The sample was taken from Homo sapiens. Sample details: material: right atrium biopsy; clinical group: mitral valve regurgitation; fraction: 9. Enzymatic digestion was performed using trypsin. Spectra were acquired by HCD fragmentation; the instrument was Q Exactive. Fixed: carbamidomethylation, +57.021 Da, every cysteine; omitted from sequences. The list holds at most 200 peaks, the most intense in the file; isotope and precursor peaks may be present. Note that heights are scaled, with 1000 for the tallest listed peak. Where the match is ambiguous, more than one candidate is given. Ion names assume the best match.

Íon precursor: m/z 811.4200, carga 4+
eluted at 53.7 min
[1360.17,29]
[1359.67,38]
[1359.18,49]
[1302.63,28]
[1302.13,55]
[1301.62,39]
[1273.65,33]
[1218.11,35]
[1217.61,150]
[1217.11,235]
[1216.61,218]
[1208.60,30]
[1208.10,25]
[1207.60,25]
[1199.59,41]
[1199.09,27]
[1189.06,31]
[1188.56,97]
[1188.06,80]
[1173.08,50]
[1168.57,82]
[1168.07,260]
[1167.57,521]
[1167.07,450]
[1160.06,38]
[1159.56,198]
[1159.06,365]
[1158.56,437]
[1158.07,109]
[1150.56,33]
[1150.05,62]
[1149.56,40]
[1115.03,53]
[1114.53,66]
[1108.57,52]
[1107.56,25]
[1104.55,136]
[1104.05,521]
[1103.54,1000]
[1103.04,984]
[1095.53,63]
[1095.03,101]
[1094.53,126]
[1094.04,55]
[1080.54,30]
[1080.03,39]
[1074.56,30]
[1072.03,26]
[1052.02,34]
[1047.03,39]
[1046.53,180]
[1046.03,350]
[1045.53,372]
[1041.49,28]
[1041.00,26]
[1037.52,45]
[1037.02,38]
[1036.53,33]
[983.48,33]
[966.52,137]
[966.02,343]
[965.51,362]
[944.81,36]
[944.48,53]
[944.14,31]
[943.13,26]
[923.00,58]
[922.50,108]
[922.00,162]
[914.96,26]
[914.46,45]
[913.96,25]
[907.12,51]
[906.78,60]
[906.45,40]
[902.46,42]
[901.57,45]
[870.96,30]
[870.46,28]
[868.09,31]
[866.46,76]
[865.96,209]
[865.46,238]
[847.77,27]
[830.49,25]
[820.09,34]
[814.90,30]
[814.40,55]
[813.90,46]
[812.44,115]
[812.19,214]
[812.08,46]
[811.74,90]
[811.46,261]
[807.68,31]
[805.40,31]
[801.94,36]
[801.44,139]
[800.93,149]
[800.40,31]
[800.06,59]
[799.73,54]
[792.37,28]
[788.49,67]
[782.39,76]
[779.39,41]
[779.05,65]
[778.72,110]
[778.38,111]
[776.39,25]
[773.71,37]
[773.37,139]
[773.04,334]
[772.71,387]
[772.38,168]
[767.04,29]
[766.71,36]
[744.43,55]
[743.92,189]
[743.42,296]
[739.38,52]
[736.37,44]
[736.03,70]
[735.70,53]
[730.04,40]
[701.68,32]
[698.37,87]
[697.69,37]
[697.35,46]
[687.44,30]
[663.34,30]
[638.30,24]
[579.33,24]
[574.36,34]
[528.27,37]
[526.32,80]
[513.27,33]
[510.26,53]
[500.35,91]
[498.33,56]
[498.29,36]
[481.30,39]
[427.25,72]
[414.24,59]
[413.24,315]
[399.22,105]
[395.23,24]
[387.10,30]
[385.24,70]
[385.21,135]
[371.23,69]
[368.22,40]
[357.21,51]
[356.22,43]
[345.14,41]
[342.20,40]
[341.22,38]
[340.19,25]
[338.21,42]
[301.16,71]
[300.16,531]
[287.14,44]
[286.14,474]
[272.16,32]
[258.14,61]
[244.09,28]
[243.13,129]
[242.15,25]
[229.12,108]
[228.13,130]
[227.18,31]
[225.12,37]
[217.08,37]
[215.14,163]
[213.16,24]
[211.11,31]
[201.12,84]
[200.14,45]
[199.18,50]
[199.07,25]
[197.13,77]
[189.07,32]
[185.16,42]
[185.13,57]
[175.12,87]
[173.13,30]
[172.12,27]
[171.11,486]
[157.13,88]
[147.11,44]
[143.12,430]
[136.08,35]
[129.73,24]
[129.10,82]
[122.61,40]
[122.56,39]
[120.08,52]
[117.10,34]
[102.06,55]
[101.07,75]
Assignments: imm. Q = 101.07; imm. E = 102.06; a2 = 143.12; b2 = 171.11; b2 13C = 172.12; int(SL-CO) = 173.13; y1 = 175.12; int(IV-CO) = 185.16; int(LL-CO) = 199.18; int(VQ-CO) = 200.14; int(SL) = 201.12; int(VE-H2O) = 211.11; int(IV) = 213.16; int(EL-CO) = 215.14; int(EL-H2O) = 225.12; int(LL) = 227.18; int(VQ) = 228.13; int(VE) = 229.12; int(QI) = 242.15; int(EL) = 243.13; int(QN[+0.9840]) = 244.09; int(EK) = 258.14; a3 = 272.16; int(LGD) = 286.14; int(LGD) 13C = 287.14; b3 = 300.16; b3 13C = 301.16; int(ELL-H2O) = 338.21; int(IVQ) = 341.22; int(VEL) = 342.20; int(ELL) = 356.22; int(IEK) = 371.23; int(GDIV) = 385.21; a4 = 385.24; b4-H2O = 395.23; int(LLGD) = 399.22; b4 = 413.24; int(KER) = 414.24; a5 = 498.33; y4 = 500.35; b5 = 526.32; y9^2 = 579.33; y17^3 = 697.35; y17^3 13C = 697.69; b7 = 698.37; y18^3 = 735.70; y18^3 13C = 736.03; y18^3 13C2 = 736.37; y12^2 = 743.42; y12^2 13C = 743.92; y12^2 13C2 = 744.43; y19^3 = 778.38; y19^3 13C = 778.72; y19^3 13C2 = 779.05; y19^3 13C3 = 779.39; y13^2 = 800.93; y13^2 13C = 801.44; y13^2 13C2 = 801.94; y14^2 = 865.46; y14^2 13C = 865.96; y14^2 13C2 = 866.46; y23^3 = 906.45; y23^3 13C = 906.78; y23^3 13C2 = 907.12; y15^2 = 922.00; y15^2 13C = 922.50; y15^2 13C2 = 923.00; y24^3 = 944.14; y24^3 13C = 944.48; y24^3 13C2 = 944.81; y16^2 = 965.51; y16^2 13C = 966.02; y16^2 13C2 = 966.52; y17-H2O^2 = 1036.53; y17-H2O^2 13C = 1037.02; y17-H2O^2 13C2 = 1037.52; y17^2 = 1045.53; y17^2 13C = 1046.03; y17^2 13C2 = 1046.53; y17^2 13C3 = 1047.03; y18-H2O^2 = 1094.04; y18-NH3^2 = 1094.53; y18-NH3^2 13C = 1095.03; y18-NH3^2 13C2 = 1095.53; y18^2 = 1103.04; y18^2 13C = 1103.54; y18^2 13C2 = 1104.05; y18^2 13C3 = 1104.55; y19-H2O^2 = 1158.07; y19-NH3^2 = 1158.56; y19-NH3^2 13C = 1159.06; y19-NH3^2 13C2 = 1159.56; y19-NH3^2 13C3 = 1160.06; y19^2 = 1167.07; y19^2 13C = 1167.57; y19^2 13C2 = 1168.07; y19^2 13C3 = 1168.57; y20-H2O^2 = 1207.60; y20-H2O^2 13C = 1208.10; y20-H2O^2 13C2 = 1208.60; y20^2 = 1216.61; y20^2 13C = 1217.11; y20^2 13C2 = 1217.61; y20^2 13C3 = 1218.11; y23^2 = 1359.18; y23^2 13C = 1359.67; y23^2 13C2 = 1360.17
Peptide: AVELLGDIVQN[+0.9840]CSLEDSQIEKERDVILR
ID confidence: strong, 95%
Modifications: deamidation on N11 | Monoisotopic mass: 3241.6500 Da | Cleavages seen: 17 of 27 | Organism: Homo sapiens | Residues the ladder does not order: A1-V2, G6-D7, S17-I19, E20-D24, V25-L27